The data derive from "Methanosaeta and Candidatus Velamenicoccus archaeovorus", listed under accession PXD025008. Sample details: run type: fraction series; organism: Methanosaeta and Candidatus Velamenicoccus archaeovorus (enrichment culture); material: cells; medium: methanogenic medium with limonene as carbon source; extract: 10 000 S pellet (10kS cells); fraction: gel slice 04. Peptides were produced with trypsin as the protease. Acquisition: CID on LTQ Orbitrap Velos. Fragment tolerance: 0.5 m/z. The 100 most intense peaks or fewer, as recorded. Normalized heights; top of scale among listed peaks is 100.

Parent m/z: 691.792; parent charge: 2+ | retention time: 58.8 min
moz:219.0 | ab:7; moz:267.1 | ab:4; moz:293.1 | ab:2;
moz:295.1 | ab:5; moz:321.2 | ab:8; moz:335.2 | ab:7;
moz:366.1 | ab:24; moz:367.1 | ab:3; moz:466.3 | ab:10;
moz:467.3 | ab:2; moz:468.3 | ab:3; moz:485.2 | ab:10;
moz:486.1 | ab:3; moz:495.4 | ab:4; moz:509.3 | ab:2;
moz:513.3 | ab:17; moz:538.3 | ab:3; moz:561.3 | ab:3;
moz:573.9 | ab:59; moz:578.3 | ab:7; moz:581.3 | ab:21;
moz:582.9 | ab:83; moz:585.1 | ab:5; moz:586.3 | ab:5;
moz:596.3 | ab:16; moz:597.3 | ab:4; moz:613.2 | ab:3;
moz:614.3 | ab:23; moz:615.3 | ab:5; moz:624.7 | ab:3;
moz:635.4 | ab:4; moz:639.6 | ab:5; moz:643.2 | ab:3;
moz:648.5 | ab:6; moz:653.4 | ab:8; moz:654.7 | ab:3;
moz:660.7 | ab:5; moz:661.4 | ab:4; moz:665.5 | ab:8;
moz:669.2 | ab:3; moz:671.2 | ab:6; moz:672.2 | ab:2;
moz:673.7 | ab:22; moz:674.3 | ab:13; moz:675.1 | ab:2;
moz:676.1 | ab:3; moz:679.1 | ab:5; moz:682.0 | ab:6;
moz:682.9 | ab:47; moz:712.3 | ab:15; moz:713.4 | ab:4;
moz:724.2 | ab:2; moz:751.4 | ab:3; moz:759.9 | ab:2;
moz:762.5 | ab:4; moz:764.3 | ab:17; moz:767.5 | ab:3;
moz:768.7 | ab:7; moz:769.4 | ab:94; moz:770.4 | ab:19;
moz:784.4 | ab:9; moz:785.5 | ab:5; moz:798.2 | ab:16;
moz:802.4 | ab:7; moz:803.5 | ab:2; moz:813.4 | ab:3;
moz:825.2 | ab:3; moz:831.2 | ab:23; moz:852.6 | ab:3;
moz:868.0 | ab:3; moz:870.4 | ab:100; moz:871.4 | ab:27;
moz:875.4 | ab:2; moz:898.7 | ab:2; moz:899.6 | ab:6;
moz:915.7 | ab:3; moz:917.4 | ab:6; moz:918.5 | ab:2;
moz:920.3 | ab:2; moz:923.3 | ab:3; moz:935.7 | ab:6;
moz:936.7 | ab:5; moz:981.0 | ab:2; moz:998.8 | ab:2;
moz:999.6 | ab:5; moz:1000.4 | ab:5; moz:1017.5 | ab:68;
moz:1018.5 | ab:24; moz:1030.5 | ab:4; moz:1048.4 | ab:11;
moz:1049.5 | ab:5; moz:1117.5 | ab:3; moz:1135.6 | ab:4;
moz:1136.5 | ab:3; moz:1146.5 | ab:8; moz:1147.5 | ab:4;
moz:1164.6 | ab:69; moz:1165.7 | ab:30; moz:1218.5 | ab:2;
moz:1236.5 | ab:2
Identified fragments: 335.2 y3; 366.1 b3; 367.1 b3 iso1; 466.3 y4; 467.3 y4 iso1; 513.3 b4; 573.9 y10-H2O++; 581.3 y5; 582.9 y10++; 586.3 a5; 596.3 b5-H2O; 597.3 b5-H2O iso1; 614.3 b5; 615.3 b5 iso1; 653.4 b6-H2O; 682.9 precursor-H2O++; 712.3 y6; 713.4 y6 iso1; 751.4 y7-H2O; 769.4 y7; 770.4 y7 iso1; 784.4 b7-H2O; 785.5 b7-H2O iso1; 802.4 b7; 803.5 b7 iso1; 870.4 y8; 871.4 y8 iso1; 917.4 b8; 918.5 b8 iso1; 1000.4 y9-NH3; 1017.5 y9; 1018.5 y9 iso1; 1030.5 b9-H2O; 1048.4 b9; 1049.5 b9 iso1; 1117.5 b10-H2O; 1135.6 b10; 1164.6 y10; 1165.7 y10 iso1; 1218.5 b11-H2O; 1236.5 b11
Shortlist:
  SMFFTGMDMSTK: 99%
Formula: C59H91N13O19S3; Explained intensity: 73%; Cleavages seen: 10 of 11; Observed mass: 1381.569 Da; Residues the ladder does not order: S1-M2